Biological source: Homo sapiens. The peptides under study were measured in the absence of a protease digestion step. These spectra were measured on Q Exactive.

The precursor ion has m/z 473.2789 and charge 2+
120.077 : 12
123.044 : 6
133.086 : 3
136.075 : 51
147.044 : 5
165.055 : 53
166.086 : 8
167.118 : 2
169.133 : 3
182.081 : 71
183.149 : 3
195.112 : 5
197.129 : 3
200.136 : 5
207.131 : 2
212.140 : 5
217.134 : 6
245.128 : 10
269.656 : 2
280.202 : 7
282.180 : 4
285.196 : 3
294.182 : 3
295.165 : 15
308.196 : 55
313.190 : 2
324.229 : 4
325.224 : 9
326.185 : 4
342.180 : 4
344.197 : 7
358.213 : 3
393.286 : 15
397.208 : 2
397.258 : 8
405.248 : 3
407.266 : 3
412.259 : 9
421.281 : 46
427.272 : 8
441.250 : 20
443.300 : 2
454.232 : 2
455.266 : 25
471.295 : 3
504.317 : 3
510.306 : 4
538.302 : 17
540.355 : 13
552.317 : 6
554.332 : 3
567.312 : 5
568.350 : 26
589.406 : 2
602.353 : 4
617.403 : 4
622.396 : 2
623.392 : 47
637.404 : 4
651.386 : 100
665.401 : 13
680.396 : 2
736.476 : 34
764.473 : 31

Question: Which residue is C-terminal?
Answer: Tyrosine, symbol Y.

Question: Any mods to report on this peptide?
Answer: No reportable modification.

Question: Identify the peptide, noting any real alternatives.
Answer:
1. FPVPPLLY (very strong)

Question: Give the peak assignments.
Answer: imm. Y (136.075); int PP-CO (167.118); int PV-CO (169.133); y1 (182.081); int PP (195.112); int PV (197.129); a2 (217.134); b2 (245.128); int PVP (294.182); y2 (295.165); int PPL (308.196); int PLL (324.229); b3-H2O (326.185); b3 (344.197); int VPPL (407.266); int PPLL (421.281); b4 (441.250); int PVPPL (504.317); a5 (510.306); b5 (538.302); y5 (602.353); int PVPPLL (617.403); a6 (623.392); b6 (651.386); a7 (736.476); b7 (764.473)